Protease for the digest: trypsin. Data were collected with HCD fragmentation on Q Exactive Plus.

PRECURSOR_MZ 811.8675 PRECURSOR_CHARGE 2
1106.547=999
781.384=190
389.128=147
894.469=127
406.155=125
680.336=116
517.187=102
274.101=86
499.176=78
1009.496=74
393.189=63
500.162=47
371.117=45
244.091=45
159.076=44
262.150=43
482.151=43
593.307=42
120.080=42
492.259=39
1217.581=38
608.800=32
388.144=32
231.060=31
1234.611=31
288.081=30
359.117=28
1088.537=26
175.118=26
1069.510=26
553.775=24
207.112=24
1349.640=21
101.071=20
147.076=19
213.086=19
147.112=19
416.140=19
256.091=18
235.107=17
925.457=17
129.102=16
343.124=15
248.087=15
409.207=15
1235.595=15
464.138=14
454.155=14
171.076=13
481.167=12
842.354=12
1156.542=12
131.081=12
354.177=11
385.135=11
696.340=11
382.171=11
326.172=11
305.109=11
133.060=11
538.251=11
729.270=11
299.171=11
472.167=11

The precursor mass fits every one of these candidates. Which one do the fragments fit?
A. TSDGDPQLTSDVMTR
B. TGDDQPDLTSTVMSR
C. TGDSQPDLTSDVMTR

The answer is TGDDQPDLTSTVMSR, option B. Matched b and y ions: 1 for A, 19 for B and 4 for C.

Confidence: very strong, 99%
Matched peaks: y10 at 1106.547; y7 at 781.384; b4 at 389.128; y8 at 894.469; y6 at 680.336; b5 at 517.187; b3 at 274.101; b5-H2O at 499.176; y9 at 1009.496; y3 at 393.189; b5-NH3 at 500.162; b4-H2O at 371.117; internal-DQ at 244.091; b2 at 159.076; y2 at 262.150; y5 at 593.307; y4 at 492.259; y11-NH3 at 1217.581; y11-H2O++ at 608.800; internal-DD at 231.060; y11 at 1234.611; internal-GDD at 288.081; internal-DDQ at 359.117; y10-H2O at 1088.537; y1 at 175.118; y10++ at 553.775; y12 at 1349.640; immonium Q at 101.071; internal-PD at 213.086; internal-GDDQ at 416.140; b3-H2O at 256.091; b8 at 842.354; a2 at 131.081; internal-PDL at 326.172; b7 at 729.270